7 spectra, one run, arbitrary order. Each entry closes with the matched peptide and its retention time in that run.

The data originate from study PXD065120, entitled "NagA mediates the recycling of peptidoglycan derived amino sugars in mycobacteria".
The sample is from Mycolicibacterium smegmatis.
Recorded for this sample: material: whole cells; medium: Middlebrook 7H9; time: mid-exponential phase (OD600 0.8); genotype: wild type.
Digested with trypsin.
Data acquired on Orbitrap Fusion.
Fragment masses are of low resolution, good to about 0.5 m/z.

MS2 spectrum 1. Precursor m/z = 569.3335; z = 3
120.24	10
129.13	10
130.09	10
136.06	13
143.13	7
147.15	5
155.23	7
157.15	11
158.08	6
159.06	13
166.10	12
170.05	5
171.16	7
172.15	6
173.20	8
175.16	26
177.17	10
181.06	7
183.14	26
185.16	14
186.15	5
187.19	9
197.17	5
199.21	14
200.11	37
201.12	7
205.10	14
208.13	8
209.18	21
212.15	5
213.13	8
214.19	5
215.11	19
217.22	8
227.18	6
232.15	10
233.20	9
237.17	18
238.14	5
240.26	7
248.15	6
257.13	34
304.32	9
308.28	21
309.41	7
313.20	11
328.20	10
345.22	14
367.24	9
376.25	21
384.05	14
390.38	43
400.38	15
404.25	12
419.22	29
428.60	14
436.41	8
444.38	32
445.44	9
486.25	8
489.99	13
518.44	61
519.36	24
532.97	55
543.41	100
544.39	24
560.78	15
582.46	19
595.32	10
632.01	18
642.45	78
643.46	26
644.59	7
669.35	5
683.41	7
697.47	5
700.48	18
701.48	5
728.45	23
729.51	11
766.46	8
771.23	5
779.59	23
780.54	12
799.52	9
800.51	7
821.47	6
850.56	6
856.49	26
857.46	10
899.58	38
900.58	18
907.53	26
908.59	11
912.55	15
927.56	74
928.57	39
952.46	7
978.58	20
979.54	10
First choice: RFDVPIAGAHVVVIGR
How sure: confident
Peaks accounted for:
175.16	y1 +R
232.15	y2 +G
345.22	y3 +I
173.20	y3^2
444.38	y4 +V
543.41	y5 +V
642.45	y6 +V
779.59	y7 +H
390.38	y7^2
850.56	y8 +A
907.53	y9 +G
978.58	y10 +A
489.99	y10^2
419.22	b3 +RFD
518.44	b4 +V
308.28	b5^2 +P
728.45	b6 +I
799.52	b7 +A
400.38	b7^2
856.49	b8 +G
927.56	b9 +A
532.97	b10^2 +H
582.46	b11^2 +V
632.01	b12^2 +V
157.15	y1-H2O
215.11	y2-NH3
328.20	y3-NH3
129.13	a1
700.48	a6
120.24	imm. F
445.44	y4 13C
519.36	b4 13C
544.39	y5 13C
643.46	y6 13C
729.51	b6 13C
780.54	y7 13C
857.46	b8 13C
908.59	y9 13C
928.57	b9 13C
979.54	y10 13C
RT (min): 59.9

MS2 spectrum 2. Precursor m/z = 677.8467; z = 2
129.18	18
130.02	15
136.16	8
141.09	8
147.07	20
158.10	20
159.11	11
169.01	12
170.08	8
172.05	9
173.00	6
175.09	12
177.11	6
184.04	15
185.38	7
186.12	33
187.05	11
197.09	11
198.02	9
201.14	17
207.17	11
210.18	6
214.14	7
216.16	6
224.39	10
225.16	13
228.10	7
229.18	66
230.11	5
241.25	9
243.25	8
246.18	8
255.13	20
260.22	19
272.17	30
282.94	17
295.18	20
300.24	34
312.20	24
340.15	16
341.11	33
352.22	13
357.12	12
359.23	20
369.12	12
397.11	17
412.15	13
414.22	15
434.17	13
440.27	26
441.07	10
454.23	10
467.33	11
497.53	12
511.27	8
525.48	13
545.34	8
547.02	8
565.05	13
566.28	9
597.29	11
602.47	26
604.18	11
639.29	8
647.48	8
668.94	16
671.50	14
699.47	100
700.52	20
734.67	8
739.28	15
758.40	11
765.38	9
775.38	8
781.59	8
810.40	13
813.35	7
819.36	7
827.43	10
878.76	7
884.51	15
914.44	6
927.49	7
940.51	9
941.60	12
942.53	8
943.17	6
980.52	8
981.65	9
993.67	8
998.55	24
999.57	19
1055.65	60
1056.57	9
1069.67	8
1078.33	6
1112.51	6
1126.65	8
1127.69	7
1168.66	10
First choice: GGNAGGGGQPGWVLK
How sure: confident
Peaks accounted for:
147.07	y1 +K
260.22	y2 +L
359.23	y3 +V
545.34	y4 +W
602.47	y5 +G
699.47	y6 +P
827.43	y7 +Q
884.51	y8 +G
941.60	y9 +G
998.55	y10 +G
1055.65	y11 +G
1126.65	y12 +A
229.18	b3 +GGN
300.24	b4 +A
357.12	b5 +G
414.22	b6 +G
810.40	b11
129.18	y1-H2O
243.25	y2-NH3
980.52	y10-H2O
340.15	b5-NH3
397.11	b6-NH3
454.23	b7-NH3
511.27	b8-NH3
639.29	b9-NH3
201.14	a3
272.17	a4
668.94	prec-H2O^2
159.11	imm. W
700.52	y6 13C
942.53	y9 13C
999.57	y10 13C
1056.57	y11 13C
1127.69	y12 13C
RT (min): 42.7

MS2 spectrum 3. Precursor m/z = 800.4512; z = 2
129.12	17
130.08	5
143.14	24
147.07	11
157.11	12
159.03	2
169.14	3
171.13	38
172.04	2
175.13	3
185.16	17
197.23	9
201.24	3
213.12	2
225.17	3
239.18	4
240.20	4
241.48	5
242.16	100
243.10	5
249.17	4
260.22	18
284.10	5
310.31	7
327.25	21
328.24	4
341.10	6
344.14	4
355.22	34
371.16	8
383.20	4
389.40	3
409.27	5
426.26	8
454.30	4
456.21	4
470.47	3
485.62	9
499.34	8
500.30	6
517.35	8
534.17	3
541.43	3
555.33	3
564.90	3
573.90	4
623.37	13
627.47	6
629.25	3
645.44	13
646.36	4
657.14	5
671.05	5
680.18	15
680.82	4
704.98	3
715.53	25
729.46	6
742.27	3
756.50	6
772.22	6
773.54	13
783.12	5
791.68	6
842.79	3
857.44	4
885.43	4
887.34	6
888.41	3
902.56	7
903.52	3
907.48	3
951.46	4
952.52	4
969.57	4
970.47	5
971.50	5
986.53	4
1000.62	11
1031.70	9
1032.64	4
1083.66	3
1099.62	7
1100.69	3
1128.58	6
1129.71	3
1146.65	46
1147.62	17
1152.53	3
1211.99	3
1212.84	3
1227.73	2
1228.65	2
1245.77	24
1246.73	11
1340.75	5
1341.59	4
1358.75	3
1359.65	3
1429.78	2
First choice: GLALVDEEKKQELK
How sure: confident
Peaks accounted for:
147.07	y1 +K
260.22	y2 +L
389.40	y3 +E
517.35	y4 +Q
645.44	y5 +K
773.54	y6 +K
902.56	y7 +E
1031.70	y8 +E
1146.65	y9 +D
1245.77	y10 +V
623.37	y10^2
1358.75	y11 +L
680.18	y11^2
1429.78	y12 +A
715.53	y12^2
171.13	b2 +GL
242.16	b3 +A
355.22	b4 +L
454.30	b5 +V
1083.66	b10
129.12	y1-H2O
371.16	y3-H2O
499.34	y4-H2O
627.47	y5-H2O
756.50	y6-NH3
1128.58	y9-H2O
1227.73	y10-H2O
143.14	a2
327.25	a4
426.26	a5
541.43	a6
646.36	y5 13C
903.52	y7 13C
1032.64	y8 13C
1129.71	y9-H2O 13C
1147.62	y9 13C
1246.73	y10 13C
1359.65	y11 13C
RT (min): 31.8

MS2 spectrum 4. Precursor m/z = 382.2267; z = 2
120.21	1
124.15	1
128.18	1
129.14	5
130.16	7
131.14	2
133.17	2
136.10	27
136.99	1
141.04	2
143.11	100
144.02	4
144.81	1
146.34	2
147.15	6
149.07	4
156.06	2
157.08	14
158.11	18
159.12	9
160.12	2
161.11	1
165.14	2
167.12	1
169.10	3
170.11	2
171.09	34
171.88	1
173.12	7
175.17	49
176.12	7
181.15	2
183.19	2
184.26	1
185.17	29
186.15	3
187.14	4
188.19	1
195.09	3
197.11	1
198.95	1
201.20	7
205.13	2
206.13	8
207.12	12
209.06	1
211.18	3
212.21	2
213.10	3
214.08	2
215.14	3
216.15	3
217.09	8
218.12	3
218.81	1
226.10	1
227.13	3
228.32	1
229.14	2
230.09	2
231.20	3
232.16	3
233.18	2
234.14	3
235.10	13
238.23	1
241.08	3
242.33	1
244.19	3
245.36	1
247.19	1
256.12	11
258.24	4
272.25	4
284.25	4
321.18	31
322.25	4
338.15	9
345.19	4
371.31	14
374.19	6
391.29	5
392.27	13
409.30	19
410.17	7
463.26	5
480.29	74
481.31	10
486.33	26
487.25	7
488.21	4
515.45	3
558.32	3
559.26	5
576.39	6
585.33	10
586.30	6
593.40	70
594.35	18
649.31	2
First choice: AVLAAYR
How sure: confident
Peaks accounted for:
175.17	y1 +R
338.15	y2 +Y
409.30	y3 +A
480.29	y4 +A
593.40	y5 +L
171.09	b2 +AV
284.25	b3 +L
157.08	y1-H2O
158.11	y1-NH3
321.18	y2-NH3
391.29	y3-H2O
392.27	y3-NH3
463.26	y4-NH3
576.39	y5-NH3
143.11	a2
256.12	a3
136.10	imm. Y
410.17	y3 13C
481.31	y4 13C
594.35	y5 13C
RT (min): 30.0

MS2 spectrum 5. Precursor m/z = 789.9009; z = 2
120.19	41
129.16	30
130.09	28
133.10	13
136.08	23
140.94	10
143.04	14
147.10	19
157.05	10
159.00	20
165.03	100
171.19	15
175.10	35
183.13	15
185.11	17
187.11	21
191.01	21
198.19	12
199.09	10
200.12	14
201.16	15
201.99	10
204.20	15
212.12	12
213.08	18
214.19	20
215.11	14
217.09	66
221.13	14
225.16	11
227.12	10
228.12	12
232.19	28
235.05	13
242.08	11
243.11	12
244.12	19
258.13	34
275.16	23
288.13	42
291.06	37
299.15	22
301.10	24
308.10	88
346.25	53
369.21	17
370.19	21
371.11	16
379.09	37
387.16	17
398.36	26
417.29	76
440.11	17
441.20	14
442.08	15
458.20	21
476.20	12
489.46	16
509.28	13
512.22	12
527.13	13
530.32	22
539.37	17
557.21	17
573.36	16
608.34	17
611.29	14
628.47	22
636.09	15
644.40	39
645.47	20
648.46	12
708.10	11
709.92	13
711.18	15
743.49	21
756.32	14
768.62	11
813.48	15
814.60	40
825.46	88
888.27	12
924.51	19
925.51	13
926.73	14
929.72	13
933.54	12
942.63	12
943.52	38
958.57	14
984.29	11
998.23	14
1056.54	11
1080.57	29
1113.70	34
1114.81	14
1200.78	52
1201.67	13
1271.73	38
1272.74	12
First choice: FC[+57.0215]ASGLEAVNIAAQK
How sure: confident
Peaks accounted for:
147.10	y1 +K
275.16	y2 +Q
346.25	y3 +A
417.29	y4 +A
530.32	y5 +I
644.40	y6 +N
743.49	y7 +V
814.60	y8 +A
943.52	y9 +E
1056.54	y10 +L
1113.70	y11 +G
1200.78	y12 +S
1271.73	y13 +A
308.10	b2 +FC[+57.0215]
379.09	b3 +A
129.16	y1-H2O
258.13	y2-NH3
608.34	a6
645.47	y6 13C
1114.81	y11 13C
1201.67	y12 13C
1272.74	y13 13C
RT (min): 63.5

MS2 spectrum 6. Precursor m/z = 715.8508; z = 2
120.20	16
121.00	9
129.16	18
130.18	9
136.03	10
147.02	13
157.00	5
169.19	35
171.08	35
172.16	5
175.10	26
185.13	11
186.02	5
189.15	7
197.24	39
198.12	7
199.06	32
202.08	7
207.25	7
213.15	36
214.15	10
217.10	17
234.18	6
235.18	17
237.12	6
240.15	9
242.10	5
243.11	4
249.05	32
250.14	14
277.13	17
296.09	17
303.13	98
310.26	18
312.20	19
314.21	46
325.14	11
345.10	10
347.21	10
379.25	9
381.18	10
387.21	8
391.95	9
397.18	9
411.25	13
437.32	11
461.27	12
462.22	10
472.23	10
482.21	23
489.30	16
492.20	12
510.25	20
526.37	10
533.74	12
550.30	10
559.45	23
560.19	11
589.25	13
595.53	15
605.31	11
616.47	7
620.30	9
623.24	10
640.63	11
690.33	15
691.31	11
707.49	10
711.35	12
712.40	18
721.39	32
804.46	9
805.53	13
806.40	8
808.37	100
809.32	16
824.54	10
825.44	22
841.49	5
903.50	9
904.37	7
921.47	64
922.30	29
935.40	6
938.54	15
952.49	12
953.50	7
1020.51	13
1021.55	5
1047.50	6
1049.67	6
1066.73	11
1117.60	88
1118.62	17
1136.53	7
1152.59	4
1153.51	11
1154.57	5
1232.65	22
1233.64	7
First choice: TPDPVISTMADQR
How sure: confident
Peaks accounted for:
175.10	y1 +R
303.13	y2 +Q
489.30	y4 +AD
620.30	y5 +M
721.39	y6 +T
808.37	y7 +S
921.47	y8 +I
461.27	y8^2
1020.51	y9 +V
1117.60	y10 +P
559.45	y10^2
1232.65	y11 +D
199.06	b2 +TP
314.21	b3 +D
411.25	b4 +P
510.25	b5 +V
623.24	b6 +I
472.23	y4-NH3
296.09	b3-H2O
492.20	b5-H2O
605.31	b6-H2O
171.08	a2
482.21	a5
809.32	y7 13C
922.30	y8 13C
1021.55	y9 13C
1118.62	y10 13C
1233.64	y11 13C
RT (min): 47.8

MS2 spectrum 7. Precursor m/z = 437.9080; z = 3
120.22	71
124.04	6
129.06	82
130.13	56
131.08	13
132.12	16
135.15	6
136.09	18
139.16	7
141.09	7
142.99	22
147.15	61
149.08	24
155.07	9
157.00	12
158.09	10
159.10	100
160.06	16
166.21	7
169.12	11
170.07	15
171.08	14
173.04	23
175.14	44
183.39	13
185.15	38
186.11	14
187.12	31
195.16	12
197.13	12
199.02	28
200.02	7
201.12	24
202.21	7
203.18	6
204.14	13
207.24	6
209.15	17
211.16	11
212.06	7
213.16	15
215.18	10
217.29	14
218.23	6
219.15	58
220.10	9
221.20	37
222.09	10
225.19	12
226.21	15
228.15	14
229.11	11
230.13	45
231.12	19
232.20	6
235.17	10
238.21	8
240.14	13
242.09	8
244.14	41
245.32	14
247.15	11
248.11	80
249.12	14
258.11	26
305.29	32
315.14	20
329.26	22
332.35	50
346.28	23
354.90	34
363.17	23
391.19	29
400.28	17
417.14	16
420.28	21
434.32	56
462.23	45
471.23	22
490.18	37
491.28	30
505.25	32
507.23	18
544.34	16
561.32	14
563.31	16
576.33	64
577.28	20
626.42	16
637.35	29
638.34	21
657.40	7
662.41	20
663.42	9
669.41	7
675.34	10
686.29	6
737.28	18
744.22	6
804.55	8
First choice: FVKDFVAAWTK
How sure: confident
Peaks accounted for:
147.15	y1 +K
248.11	y2 +T
434.32	y3 +W
505.25	y4 +A
576.33	y5 +A
675.34	y6 +V
247.15	b2 +FV
490.18	b4 +KD
637.35	b5 +F
657.40	y6-H2O
219.15	a2
120.22	imm. F
159.10	imm. W
577.28	y5 13C
RT (min): 63.7